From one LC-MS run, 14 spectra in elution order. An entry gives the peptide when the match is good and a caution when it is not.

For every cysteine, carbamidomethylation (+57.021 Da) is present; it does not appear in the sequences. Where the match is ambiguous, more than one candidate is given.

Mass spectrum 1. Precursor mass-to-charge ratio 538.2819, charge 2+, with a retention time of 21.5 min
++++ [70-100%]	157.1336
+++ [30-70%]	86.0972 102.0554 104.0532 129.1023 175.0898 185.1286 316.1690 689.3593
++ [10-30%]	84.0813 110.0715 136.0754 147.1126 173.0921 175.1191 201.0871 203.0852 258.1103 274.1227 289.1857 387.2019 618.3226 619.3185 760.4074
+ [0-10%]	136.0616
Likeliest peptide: AIMAAGGGSAAAK - 0.99
Mods: none; Share of listed intensity explained: 79%; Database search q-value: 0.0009
Fragment annotation:
mz,ion
157.13,a2+
185.13,b2+
86.10,imm. L/I
129.10,y1-H2O+
104.05,imm. M
316.17,b3+
689.36,y9+
175.09,internal-MA-CO
760.41,y10+
618.32,y8+
84.08,imm. K-NH3
147.11,y1+
387.20,b4+
289.19,y3+
274.12,internal-MAA
203.09,internal-MA

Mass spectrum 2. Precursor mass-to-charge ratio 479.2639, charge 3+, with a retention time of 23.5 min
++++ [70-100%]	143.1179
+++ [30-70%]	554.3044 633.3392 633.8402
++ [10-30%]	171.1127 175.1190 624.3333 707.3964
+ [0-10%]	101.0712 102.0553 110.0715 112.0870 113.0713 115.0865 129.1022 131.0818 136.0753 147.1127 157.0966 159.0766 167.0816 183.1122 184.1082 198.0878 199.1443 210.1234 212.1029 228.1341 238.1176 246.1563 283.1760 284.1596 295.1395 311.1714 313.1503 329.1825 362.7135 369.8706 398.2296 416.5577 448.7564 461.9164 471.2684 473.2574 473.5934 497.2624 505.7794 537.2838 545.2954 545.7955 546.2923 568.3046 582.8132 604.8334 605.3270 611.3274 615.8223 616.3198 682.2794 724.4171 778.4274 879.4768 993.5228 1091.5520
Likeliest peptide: GLGTPNTAPRPQAR - 0.99
Mods: none; Share of listed intensity explained: 84%; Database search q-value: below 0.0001
Fragment annotation:
mz,ion
143.12,a2+
554.30,y10++
633.84,y12++ M+1
633.34,y12++
171.11,b2+
624.33,y12-H2O++
175.12,y1+
707.40,y6-NH3+
212.10,internal-PN
131.08,internal-GT-CO
471.27,y4+
159.08,internal-GT
505.78,y9++
448.76,y8++
228.13,b3+
545.80,y10-NH3++
604.83,y11++
497.26,y9-NH3++
101.07,imm. Q
879.48,y8-NH3+
778.43,y7-NH3+
313.15,internal-TPN
362.71,y6++
398.23,y7++
993.52,y9-NH3+
295.14,internal-TPN-H2O
246.16,y2+
184.11,internal-PN-CO
112.09,imm. R-NH3
329.18,b4+
311.17,b4-H2O+
724.42,y6+
473.59,precursor-NH3+++
210.12,b3-H2O+
545.30,y10-H2O++
473.26,precursor-H2O+++

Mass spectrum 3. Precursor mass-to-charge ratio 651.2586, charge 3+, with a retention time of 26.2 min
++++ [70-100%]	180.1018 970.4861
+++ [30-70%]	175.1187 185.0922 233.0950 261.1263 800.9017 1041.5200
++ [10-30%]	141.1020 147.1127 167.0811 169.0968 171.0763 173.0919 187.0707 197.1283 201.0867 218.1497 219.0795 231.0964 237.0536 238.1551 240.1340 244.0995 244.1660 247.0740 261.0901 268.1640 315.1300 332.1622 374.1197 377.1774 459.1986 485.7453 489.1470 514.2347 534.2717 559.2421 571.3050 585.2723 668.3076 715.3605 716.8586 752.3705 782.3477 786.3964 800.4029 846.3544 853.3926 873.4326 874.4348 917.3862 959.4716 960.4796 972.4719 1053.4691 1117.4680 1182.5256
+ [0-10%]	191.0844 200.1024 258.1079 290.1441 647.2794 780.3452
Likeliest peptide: EMMDAQEAEANM(ox)AHSDR - 0.99
Mods: oxidation on M12; Share of listed intensity explained: 25%; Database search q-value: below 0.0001
Fragment annotation:
mz,ion
233.10,a2+
175.12,y1+
514.23,y4+
377.18,y3+
585.27,y5+
489.15,b4-H2O+
853.39,y8-CH4SO+
261.09,b2+
1117.47,y10+
1053.47,y10-CH4SO+
782.35,y7-CH4SO+
846.35,y7+
917.39,y8+
374.12,b3-H2O+
459.20,y8++
315.13,internal-DAQ
668.31,y6-CH4SO+
559.24,y10++
290.14,y2+

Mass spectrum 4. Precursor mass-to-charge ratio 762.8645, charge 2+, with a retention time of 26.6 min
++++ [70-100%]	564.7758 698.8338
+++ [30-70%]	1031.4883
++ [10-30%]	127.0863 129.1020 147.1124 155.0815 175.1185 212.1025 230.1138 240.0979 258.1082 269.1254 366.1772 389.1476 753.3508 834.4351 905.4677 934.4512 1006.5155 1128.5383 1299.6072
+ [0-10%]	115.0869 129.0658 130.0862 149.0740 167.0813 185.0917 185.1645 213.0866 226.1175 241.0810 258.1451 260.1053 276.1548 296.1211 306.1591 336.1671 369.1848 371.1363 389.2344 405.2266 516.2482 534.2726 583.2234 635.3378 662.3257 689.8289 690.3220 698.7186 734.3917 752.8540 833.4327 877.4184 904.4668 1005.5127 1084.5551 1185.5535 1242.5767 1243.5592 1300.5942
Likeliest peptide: GAPGGGPPGSQQEVMR - 0.99
Mods: none; Share of listed intensity explained: 69%; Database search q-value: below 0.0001
Fragment annotation:
mz,ion
698.83,y14++
564.78,y10++
1031.49,y9+
269.13,internal-PGGG
1128.54,y10+
212.10,internal-PGG
175.12,y1+
1299.61,y13+
155.08,internal-PG
258.11,internal-QE
230.11,internal-QE-CO
366.18,internal-PGGGP
127.09,internal-PG-CO
240.10,internal-QE-H2O
1242.58,y12+
877.42,y7+
306.16,y2+
129.07,b2+
226.12,b3+
516.25,y9++
1185.55,y11+
689.83,y14-H2O++
534.27,y4+
405.23,y3+
662.33,y5+
690.32,y14-NH3++

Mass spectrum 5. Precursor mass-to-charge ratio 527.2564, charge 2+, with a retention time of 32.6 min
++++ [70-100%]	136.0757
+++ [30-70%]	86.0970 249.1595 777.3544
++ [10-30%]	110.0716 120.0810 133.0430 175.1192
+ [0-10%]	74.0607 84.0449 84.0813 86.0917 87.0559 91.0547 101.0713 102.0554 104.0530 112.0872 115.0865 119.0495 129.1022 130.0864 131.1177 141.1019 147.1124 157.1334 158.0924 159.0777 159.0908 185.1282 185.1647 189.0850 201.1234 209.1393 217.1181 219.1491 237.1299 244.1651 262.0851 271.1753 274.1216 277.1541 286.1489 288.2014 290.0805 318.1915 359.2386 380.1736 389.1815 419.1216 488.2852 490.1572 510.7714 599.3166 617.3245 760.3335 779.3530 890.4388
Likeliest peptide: YLCEEAIR - 0.99
Mods: only the fixed ones; Share of listed intensity explained: 77%; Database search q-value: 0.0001
Fragment annotation:
mz,ion
136.08,imm. Y
86.10,imm. L/I
249.16,a2+
777.35,y6+
133.04,imm. C(cam)
175.12,y1+
617.32,y5+
488.29,y4+
277.15,b2+
157.13,internal-AI-CO
359.24,y3+
890.44,y7+
262.09,internal-CE-CO
490.16,internal-CEEA
419.12,internal-CEE
290.08,internal-CE
760.33,y6-NH3+
84.04,imm. E-H2O
158.09,y1-NH3+
380.17,y6-H2O++
389.18,y6++
599.32,y5-H2O+
185.13,internal-AI
274.12,internal-LC
102.06,imm. E
288.20,y2+
271.18,y2-NH3+
112.09,imm. R-NH3

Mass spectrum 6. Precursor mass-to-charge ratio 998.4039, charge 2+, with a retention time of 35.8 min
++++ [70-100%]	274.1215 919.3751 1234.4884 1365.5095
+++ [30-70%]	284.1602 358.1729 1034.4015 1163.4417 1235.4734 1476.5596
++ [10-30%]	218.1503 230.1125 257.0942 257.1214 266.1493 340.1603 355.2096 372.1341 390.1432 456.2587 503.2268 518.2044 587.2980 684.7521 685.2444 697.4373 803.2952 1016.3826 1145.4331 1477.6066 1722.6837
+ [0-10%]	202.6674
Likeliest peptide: ICTQQMAEDGCDMTHAK - 0.99
Mods: only the fixed ones; Share of listed intensity explained: 76%; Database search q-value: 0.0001
Fragment annotation:
mz,ion
274.12,b2+
919.38,y8+
1234.49,y11+
1365.51,y12+
1034.40,y9+
1163.44,y10+
1476.56,y13-NH3+
358.17,internal-TQQ
355.21,y3+
587.30,y5+
456.26,y4+
1145.43,y10-H2O+
1016.38,y9-H2O+
1722.68,y15+
518.20,internal-CTQQ
372.13,internal-CTQ-H2O
218.15,y2+
230.11,internal-TQ
340.16,internal-TQQ-H2O
390.14,internal-CTQ
503.23,b4+

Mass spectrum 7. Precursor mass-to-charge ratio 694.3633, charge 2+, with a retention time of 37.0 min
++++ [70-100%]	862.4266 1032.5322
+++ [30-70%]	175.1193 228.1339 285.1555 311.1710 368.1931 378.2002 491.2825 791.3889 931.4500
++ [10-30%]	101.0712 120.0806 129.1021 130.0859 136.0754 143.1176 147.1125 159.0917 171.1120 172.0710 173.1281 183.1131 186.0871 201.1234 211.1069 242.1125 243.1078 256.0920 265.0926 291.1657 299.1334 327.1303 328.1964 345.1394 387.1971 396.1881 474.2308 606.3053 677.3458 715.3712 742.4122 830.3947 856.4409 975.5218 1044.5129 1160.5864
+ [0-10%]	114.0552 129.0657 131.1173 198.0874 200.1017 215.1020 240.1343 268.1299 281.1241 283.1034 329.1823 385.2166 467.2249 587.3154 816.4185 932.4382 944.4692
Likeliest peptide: LNGAGLANADLSGSK - 0.99
Mods: none; Share of listed intensity explained: 58%; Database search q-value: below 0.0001
Fragment annotation:
mz,ion
862.43,y9+
1032.53,y11+
285.16,b3+
791.39,y8+
228.13,b2+
378.20,y4+
491.28,y5+
1160.59,y13+
183.11,internal-LS-H2O
101.07,internal-GA-CO
147.11,y1+
291.17,y3+
677.35,y7+
396.19,b5-NH3+
172.07,internal-NG
606.31,y6+
171.11,internal-GL
186.09,internal-AN
129.10,y1-H2O+
211.11,b2-NH3+
143.12,internal-GL-CO
387.20,y8-H2O++
173.13,internal-LS-CO
130.09,y1-NH3+
243.11,internal-NGA
201.12,internal-LS
129.07,internal-GA
268.13,b3-NH3+
Likely interfering peptide: EGSAITDQLSPDR [z=2] - y1+ 175.12, b4+ 345.14, y4+ 474.23, y5+ 587.32, y6+ 715.37, y7+ 830.39, y8+ 931.45

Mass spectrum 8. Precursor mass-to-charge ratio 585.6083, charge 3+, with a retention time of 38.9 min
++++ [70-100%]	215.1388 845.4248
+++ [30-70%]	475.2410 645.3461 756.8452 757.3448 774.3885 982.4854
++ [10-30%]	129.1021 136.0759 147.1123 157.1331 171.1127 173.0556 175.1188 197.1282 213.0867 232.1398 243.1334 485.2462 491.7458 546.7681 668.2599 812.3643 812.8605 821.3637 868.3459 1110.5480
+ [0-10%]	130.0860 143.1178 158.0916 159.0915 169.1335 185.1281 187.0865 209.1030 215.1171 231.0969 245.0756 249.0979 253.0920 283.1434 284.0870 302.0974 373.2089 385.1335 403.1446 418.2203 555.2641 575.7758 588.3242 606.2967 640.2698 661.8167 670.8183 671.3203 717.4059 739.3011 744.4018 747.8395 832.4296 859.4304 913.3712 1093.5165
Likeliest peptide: GSVENNATTEFDLTEK - 0.60
Fragment annotation:
mz,ion
982.49,y8+
491.75,y8++
129.10,y1-H2O+
147.11,y1+
747.84,y13-NH3++
130.09,y1-NH3+

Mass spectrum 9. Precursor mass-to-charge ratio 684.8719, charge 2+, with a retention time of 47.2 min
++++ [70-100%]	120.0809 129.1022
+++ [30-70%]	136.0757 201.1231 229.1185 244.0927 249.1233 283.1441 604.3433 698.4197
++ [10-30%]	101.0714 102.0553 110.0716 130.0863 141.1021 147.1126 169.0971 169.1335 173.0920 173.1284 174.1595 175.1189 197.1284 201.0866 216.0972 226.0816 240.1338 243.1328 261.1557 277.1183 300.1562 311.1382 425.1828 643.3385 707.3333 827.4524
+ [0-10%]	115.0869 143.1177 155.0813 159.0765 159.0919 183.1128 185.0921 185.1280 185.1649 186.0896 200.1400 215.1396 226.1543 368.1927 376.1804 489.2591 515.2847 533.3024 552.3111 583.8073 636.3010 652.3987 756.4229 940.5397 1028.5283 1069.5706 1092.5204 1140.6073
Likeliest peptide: VEAELEPAAQALK - 0.99
Mods: none; Share of listed intensity explained: 28%; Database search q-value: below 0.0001
Fragment annotation:
mz,ion
129.10,y1-H2O+
229.12,b2+
698.42,y7+
201.12,a2+
102.06,imm. E
147.11,y1+
300.16,b3+
130.09,y1-NH3+
101.07,imm. Q
827.45,y8+
1140.61,y11+
940.54,y9+
1069.57,y10+
1092.52,b11-NH3+

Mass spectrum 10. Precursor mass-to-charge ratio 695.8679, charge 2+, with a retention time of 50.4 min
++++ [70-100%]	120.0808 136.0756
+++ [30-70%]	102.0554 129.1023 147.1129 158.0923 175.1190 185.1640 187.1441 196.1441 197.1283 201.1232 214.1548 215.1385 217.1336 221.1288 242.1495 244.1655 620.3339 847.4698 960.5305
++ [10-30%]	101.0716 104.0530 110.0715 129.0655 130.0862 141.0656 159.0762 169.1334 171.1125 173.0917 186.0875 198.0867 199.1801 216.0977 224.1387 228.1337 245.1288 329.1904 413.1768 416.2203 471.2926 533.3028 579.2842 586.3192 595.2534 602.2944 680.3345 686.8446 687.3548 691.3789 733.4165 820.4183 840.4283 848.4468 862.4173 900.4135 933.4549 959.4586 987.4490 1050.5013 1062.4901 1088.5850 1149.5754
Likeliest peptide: QIVTEEGAATLMK - 0.90
Mods: none; Share of listed intensity explained: 22%; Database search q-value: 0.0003
Fragment annotation:
mz,ion
129.10,y1-H2O+
214.15,a2+
147.11,y1+
242.15,b2+
102.06,imm. E
101.07,a1+
820.42,y8+
130.09,y1-NH3+
104.05,imm. M
1050.50,y10+
1149.58,y11+
224.14,b2-H2O+
691.38,y7+
687.35,precursor-NH3++

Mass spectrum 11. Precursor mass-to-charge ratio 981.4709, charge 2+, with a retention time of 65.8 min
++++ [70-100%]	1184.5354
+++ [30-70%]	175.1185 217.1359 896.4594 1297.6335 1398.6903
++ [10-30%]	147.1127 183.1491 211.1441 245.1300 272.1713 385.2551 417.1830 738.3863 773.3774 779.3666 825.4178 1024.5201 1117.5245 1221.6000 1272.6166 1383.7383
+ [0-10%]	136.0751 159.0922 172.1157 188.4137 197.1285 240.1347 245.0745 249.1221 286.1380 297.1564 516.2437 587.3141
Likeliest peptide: MIGDFTICQASSHELPR - 0.90
Mods: only the fixed ones; Share of listed intensity explained: 74%; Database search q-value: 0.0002
Fragment annotation:
mz,ion
1184.54,y10+
217.14,a2+
175.12,y1+
1297.63,y11+
1398.69,y12+
896.46,y8+
272.17,y2+
825.42,y7+
1024.52,y9+
211.14,internal-LP
385.26,y3+
245.13,b2+
773.38,y13++
183.15,internal-LP-CO
417.18,b4+
738.39,y6+
286.14,internal-IGD
249.12,internal-FT

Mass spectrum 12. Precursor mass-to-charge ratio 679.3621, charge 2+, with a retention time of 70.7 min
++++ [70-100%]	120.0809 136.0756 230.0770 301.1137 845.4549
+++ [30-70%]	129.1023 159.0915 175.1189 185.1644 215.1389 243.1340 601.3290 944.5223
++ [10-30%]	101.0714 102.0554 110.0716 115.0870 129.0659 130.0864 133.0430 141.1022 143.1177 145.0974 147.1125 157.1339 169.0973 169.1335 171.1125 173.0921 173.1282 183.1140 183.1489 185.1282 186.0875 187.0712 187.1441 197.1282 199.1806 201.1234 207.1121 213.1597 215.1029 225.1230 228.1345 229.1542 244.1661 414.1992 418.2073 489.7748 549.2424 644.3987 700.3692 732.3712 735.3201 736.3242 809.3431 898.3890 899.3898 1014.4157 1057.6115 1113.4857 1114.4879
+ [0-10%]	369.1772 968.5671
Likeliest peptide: DNALVIMPESIR - 0.99
Mods: none; Share of listed intensity explained: 31%; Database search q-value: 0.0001
Fragment annotation:
mz,ion
301.11,b3+
230.08,b2+
845.45,y7+
175.12,y1+
944.52,y8+
601.33,y5+
732.37,y6+
102.06,imm. E
414.20,b4+
1057.61,y9+

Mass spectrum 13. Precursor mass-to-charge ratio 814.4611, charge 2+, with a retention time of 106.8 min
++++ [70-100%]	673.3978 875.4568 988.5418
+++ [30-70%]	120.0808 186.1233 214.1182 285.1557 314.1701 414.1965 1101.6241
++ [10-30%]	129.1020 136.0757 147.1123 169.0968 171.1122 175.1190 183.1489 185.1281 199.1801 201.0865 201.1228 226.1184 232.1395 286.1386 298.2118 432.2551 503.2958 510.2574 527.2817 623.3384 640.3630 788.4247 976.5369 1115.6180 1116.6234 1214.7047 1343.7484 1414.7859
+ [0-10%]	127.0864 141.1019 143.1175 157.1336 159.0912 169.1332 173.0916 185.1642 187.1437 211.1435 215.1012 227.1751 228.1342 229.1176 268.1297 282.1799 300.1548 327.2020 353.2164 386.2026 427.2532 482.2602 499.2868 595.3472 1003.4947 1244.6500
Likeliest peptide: NVAELLISDGLATVGR - 0.90
Mods: none; Share of listed intensity explained: 77%; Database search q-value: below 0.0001
Fragment annotation:
mz,ion
988.54,y10+
875.46,y9+
673.40,y7+
1101.62,y11+
214.12,b2+
186.12,a2+
414.20,b4+
285.16,b3+
314.17,internal-AEL
1214.70,y12+
527.28,b5+
175.12,y1+
788.42,y8+
1343.75,y13+
185.13,internal-LA
201.09,internal-AE
1414.79,y14+
640.36,b6+
232.14,y2+
286.14,internal-DGL
503.30,y5+
201.12,internal-IS
432.26,y4+
199.18,internal-LL-CO
510.26,b5-NH3+
171.11,internal-VA
623.34,b6-NH3+
173.09,internal-AT
143.12,internal-VA-CO
499.29,a5+
157.13,internal-LA-CO
227.18,internal-LL
300.15,internal-VAE
427.25,internal-AELL
268.13,b3-NH3+
386.20,y8-NH3++

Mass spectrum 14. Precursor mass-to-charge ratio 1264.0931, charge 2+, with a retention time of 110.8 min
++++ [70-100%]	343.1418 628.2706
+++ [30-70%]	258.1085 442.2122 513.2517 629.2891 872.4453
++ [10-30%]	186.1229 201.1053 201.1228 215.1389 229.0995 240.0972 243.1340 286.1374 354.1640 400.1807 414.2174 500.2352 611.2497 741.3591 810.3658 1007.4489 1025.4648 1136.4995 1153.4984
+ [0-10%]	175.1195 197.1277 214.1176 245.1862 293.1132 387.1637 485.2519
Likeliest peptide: EIEQFYNTQIEEMPMNVADLI - 0.90
Mods: none; Share of listed intensity explained: 53%; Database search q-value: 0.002
Fragment annotation:
mz,ion
343.14,internal-PMN
442.21,internal-PMNV
629.29,b5-H2O+
513.25,internal-PMNVA
500.24,b4+
1025.46,b8+
286.14,internal-VAD
243.13,b2+
1007.45,b8-H2O+
215.14,a2+
1136.50,b9-NH3+
810.37,b6+
400.18,internal-NVAD
354.16,b3-H2O+
245.19,y2+

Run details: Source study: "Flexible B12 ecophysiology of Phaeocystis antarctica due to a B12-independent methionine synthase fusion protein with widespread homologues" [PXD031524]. Material from Phaeocystis antarctica was analysed. Tryptic digests of culture proteins; trap and C18 reverse-phase nano-LC (140 min gradient) on a Q Exactive Orbitrap, data-dependent top-10 MS2, label-free. The protease here was trypsin. Mass spectrometer used: Q Exactive.